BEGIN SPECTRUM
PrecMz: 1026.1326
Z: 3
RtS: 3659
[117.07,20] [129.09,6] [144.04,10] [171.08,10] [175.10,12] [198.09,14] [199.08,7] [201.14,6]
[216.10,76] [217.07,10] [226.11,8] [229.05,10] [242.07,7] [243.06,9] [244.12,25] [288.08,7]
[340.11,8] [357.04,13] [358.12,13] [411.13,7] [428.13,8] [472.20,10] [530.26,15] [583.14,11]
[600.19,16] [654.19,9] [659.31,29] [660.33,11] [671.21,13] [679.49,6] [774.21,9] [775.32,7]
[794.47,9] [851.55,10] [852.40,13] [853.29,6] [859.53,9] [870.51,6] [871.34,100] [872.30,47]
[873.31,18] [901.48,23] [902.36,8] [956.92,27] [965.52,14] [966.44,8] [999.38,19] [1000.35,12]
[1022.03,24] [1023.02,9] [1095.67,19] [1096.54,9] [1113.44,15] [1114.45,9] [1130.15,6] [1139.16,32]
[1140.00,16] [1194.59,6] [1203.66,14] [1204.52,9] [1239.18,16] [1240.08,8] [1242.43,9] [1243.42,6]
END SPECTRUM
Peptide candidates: {"[+57.0215]-SVNNQAESFLQVDDDDENKPDENQIR": 0.70}
Neutral mass: 3075.376 Da
Identified fragments:
117.07: a1+
175.10: y1+
216.10: a2+
226.11: b2-H2O+
244.12: b2+
288.08: y2+
340.11: b3-H2O+
472.20: b4+
530.26: y4+
583.14: b5-NH3+
600.19: b5+
654.19: b6-NH3+
659.31: y5+
660.33: y5+ M+1
671.21: b6+
679.49: y11++
774.21: y6+
794.47: y13++
871.34: y7+
872.30: y7+ M+1
901.48: y15++
965.52: y16++
999.38: y8+
1000.35: y8+ M+1
1022.03: y17++
1095.67: y18++
1113.44: y9+
1114.45: y9+ M+1
1130.15: y19-H2O++
1139.16: y19++
1194.59: y20-H2O++
1203.66: y20++
1239.18: y21++
1242.43: y10+
1243.42: y10+ M+1

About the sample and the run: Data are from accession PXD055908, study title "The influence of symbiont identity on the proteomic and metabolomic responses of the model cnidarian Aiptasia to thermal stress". The analysed material came from Exaiptasia diaphana. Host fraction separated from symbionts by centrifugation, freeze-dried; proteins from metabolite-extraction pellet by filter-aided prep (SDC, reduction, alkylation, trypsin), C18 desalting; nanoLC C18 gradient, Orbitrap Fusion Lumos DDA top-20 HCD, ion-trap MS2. Sample conditions: material: host tissue fraction (symbionts removed). Protease for the digest: trypsin. Fragment spectra were generated by HCD and measured on Orbitrap Fusion Lumos. Fragment m/z values are accurate only to about 0.5.